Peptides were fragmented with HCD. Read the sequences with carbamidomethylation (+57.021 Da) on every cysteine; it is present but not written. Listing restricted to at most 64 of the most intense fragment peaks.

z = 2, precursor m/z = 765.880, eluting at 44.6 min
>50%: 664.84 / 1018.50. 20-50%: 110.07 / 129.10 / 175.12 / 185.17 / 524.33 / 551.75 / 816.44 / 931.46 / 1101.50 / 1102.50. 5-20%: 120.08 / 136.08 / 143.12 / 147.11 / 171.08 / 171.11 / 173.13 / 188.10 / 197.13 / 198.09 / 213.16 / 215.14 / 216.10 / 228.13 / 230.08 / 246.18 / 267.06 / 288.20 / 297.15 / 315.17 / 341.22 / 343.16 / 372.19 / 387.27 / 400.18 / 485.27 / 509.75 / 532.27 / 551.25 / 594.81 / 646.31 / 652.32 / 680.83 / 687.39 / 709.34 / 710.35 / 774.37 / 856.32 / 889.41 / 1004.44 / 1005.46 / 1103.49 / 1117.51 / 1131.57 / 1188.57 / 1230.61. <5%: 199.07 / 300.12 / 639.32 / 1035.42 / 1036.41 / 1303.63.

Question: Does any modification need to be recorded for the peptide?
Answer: Yes, report deamidation on N4.

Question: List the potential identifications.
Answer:
  LGGN(deam)GISDEYHVIR 99%

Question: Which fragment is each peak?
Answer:
y8	1018.50
internal VI-CO	185.17
y1	175.12
y6	816.44
y7	931.46
imm H	110.07
y4	524.33
y10^2	594.81
y13^2	709.34
y5	687.39
b3	228.13
internal VI	213.16
y3	387.27
a5	372.19
y12^2	680.83
y2	288.20
b2	171.11
y11^2	652.32
y8^2	509.75
b5	400.18
imm Y	136.08
y9	1131.57
b4	343.16
a4	315.17
internal GGN(deam)	230.08
a2	143.12
y11	1303.63

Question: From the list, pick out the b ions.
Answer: b2, b3, b4 and b5.

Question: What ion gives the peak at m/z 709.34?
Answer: m/z 709.34 is labelled y13^2, which refers to the last 13 residues (GGNGISDEYHVIR), charge 2+.

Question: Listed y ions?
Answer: y1, y2, y3, y4, y5, y6, y7, y8, y9, y10, y11, y12 and y13.